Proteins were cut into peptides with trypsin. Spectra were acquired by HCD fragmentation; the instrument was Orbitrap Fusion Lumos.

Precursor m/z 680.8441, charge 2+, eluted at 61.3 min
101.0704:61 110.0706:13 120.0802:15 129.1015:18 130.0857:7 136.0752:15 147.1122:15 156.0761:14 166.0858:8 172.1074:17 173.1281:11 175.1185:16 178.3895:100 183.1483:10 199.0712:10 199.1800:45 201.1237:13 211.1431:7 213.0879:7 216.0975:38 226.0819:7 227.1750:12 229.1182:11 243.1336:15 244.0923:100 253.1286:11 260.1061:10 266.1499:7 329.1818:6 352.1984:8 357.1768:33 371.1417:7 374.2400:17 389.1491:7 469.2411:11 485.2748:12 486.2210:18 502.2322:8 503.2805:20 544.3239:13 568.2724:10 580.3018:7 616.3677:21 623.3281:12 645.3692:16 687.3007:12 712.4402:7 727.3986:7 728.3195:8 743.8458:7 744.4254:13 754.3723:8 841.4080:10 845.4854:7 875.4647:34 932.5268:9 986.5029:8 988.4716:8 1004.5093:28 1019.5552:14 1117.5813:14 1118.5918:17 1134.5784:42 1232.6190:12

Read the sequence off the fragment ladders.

Charge 2+ and m/z 680.8441 put the neutral mass of the precursor at 1359.674 Da.

In the y series, reading runs from the C-terminus and begins at water plus a proton (19.018):
y1 147.1122: +128.0944 = K
y3 374.2400: +227.1278 = a gap that may be A + R, or L/I + N, or Q + V (this step gives no order)
y4 503.2805: +129.0405 = E
y5 616.3677: +113.0872 = L/I
y6 744.4254: +128.0577 = Q
y7 875.4647: +131.0393 = M
y8 1004.5093: +129.0446 = E
y9 1117.5813: +113.0720 = L/I
y10 1232.6190: +115.0377 = D
End of the y ladder to MH+: 128.06 = A with the terminal +57.02

b ladder as read from the N-terminus, with a proton (1.007) as the base:
b2 244.0923: +243.0850 = a gap that may be D + Q, or E + N, or G + W (this step gives no order)
b3 357.1768: +113.0845 = L/I
b4 486.2210: +129.0442 = E

That gives (cam)-ADLEMQLE<227.1278>K; these steps do not settle the rest. I and L are not distinguished.

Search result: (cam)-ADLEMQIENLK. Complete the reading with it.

227.1278: NL, 227.127 by calculation
Its calculated mass is 1359.670 Da, and the precursor gives 1359.674.

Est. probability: 0.85
Matched peaks:
147.1122: y1+
374.2400: y3+
503.2805: y4+
616.3677: y5+
744.4254: y6+
875.4647: y7+
1004.5093: y8+
1117.5813: y9+
1232.6190: y10+
244.0923: b2+
357.1768: b3+
486.2210: b4+
129.1015: y1-H2O+
130.0857: y1-NH3+
485.2748: y4-H2O+
727.3986: y6-NH3+
986.5029: y8-H2O+
226.0819: b2-H2O+
101.0704: a1+
216.0975: a2+
329.1818: a3+
201.1237: DL-CO internal
229.1182: DL internal
243.1336: LE internal
260.1061: MQ internal
389.1491: EMQ internal
502.2322: LEMQ internal
1118.5918: y9+ 13C